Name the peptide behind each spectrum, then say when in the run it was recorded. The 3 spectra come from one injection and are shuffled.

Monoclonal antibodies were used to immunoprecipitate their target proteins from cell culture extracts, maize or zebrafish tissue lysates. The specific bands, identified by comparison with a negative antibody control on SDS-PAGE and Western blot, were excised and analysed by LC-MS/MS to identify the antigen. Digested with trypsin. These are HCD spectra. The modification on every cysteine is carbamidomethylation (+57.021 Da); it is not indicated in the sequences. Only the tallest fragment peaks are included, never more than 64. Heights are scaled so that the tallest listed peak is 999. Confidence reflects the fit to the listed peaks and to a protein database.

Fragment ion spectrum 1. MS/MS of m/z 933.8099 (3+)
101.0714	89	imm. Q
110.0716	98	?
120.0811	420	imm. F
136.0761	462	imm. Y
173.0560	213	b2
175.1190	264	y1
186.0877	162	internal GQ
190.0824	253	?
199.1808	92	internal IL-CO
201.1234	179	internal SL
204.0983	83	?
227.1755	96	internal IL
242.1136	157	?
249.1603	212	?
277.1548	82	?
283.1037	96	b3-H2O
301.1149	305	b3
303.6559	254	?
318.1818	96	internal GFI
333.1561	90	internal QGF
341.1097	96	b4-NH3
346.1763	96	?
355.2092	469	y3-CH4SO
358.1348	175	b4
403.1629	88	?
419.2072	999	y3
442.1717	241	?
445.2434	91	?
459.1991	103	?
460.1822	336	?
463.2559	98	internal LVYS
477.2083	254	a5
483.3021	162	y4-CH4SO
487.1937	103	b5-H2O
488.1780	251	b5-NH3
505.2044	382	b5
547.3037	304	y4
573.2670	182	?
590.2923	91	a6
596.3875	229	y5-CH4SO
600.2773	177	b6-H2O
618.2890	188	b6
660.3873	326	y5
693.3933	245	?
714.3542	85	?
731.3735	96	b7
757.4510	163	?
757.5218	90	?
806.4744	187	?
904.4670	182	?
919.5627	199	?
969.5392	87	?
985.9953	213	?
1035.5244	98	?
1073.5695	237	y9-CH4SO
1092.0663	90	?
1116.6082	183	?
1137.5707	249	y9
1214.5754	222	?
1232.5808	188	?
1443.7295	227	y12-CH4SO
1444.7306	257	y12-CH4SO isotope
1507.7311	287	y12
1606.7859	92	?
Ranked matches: {"N(deam)GQGFILVYSLVNQQSFQDIKPM(ox)R": "90%"}
Elution time: 62.7 minutes

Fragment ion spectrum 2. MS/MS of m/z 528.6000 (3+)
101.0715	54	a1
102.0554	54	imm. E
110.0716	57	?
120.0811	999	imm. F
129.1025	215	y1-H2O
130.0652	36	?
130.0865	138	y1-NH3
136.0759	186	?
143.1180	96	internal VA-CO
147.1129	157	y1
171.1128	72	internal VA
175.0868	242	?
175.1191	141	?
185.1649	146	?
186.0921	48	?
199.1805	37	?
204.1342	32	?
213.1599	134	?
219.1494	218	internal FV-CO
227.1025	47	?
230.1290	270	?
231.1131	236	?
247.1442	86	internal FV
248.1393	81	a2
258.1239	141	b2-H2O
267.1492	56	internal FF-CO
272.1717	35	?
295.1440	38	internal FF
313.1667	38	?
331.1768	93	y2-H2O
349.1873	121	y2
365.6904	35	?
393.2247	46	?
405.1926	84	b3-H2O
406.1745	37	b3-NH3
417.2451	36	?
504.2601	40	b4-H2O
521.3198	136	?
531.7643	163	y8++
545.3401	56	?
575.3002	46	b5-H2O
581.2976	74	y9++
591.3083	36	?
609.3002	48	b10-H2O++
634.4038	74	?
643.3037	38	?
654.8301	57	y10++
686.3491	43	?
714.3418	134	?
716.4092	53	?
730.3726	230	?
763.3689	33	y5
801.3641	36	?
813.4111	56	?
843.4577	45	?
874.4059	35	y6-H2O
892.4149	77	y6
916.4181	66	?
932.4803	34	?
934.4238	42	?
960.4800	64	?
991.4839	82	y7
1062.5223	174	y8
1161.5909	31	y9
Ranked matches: {"QFFVAVEREEW(ox)K": "90%"}
Elution time: 42.7 minutes

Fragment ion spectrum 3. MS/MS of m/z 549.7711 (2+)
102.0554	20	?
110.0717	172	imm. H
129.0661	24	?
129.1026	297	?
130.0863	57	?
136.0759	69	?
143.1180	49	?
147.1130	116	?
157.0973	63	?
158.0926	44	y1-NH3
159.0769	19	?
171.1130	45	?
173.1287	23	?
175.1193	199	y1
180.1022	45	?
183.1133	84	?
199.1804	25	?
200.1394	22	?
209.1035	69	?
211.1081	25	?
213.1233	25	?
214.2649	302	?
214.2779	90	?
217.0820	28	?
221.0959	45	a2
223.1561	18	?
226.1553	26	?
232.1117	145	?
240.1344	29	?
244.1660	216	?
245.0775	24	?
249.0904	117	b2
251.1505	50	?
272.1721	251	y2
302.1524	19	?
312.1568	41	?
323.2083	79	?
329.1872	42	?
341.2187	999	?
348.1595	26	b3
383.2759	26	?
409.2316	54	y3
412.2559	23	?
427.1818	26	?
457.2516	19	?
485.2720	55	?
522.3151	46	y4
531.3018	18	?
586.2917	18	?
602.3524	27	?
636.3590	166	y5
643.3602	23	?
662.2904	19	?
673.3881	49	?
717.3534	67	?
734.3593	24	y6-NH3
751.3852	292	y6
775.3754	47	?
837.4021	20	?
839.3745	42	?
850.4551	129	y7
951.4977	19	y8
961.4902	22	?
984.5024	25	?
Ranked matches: {"M(ox)TVN(deam)NLHPR": "98%"}
Elution time: 23.8 minutes